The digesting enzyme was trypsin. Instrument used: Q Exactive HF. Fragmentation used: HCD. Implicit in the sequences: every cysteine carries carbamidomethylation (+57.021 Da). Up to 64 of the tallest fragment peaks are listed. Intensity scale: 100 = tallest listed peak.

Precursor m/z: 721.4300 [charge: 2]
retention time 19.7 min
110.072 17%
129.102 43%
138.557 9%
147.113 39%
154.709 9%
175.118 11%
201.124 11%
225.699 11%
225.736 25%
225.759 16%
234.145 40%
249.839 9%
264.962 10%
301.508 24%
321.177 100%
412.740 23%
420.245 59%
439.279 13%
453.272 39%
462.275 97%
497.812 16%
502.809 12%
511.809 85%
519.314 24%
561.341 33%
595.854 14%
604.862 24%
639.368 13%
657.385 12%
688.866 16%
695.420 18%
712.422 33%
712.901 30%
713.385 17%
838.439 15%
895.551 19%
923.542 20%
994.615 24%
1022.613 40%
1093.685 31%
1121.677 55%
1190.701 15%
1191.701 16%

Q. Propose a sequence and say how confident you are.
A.
  KRTSHITVVVSSK - 99%

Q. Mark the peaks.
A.
- y1, 147.11
- y2, 234.15
- y3, 321.18
- y4, 420.25
- y5, 519.31
- y12(2+), 657.39
- b7(2+), 412.74
- b8, 923.54
- b8(2+), 462.28
- b9, 1022.61
- b9(2+), 511.81
- b10, 1121.68
- b10(2+), 561.34
- b11(2+), 604.86
- y1-18, 129.10
- b8-18(2+), 453.27
- b9-18(2+), 502.81
- b11-18, 1190.70
- b11-18(2+), 595.85
- b12-18(2+), 639.37
- a8, 895.55
- a9, 994.62
- a10, 1093.69
- precursor-18(2+), 712.42
- internal TV, 201.12
- imm H, 110.07
- b11-18 13C, 1191.70